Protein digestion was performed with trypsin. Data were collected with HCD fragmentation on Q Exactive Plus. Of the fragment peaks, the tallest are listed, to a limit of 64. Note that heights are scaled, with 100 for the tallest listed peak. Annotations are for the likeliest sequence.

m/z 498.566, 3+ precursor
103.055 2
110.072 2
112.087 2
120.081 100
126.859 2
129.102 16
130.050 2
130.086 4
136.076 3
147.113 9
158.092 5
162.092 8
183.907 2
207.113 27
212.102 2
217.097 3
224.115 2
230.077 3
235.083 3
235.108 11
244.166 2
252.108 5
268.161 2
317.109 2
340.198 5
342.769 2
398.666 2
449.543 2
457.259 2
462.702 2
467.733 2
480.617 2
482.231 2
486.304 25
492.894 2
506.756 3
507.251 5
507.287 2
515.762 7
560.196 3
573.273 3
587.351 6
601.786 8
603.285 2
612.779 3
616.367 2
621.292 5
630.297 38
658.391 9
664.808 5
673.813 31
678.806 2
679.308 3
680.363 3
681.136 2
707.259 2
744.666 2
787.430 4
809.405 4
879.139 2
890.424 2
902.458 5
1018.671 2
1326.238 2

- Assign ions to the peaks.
  120.081 [imm. F], 630.297 [y12^2], 673.813 [y13^2], 207.113 [a2], 486.304 [y4], 129.102 [y1-H2O], 235.108 [b2], 147.113 [y1], 658.391 [y6], 601.786 [y11^2], 515.762 [y9^2], 587.351 [y5], 664.808 [y13-H2O^2], 902.458 [y8], 507.251 [y9-NH3^2], 621.292 [y12-H2O^2], 340.198 [int. PNK], 130.086 [y1-NH3], 787.430 [y7], 506.756 [y9-H2O^2], 230.077 [int. GGD], 217.097 [b2-H2O], 573.273 [y10^2], 212.102 [int. PN], 317.109 [int. SGGD], 707.259 [b7], 449.543 [y13^3], 492.894 [precursor-NH3^3]

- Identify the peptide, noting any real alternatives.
    FSGGDQDEATPNKK, very strong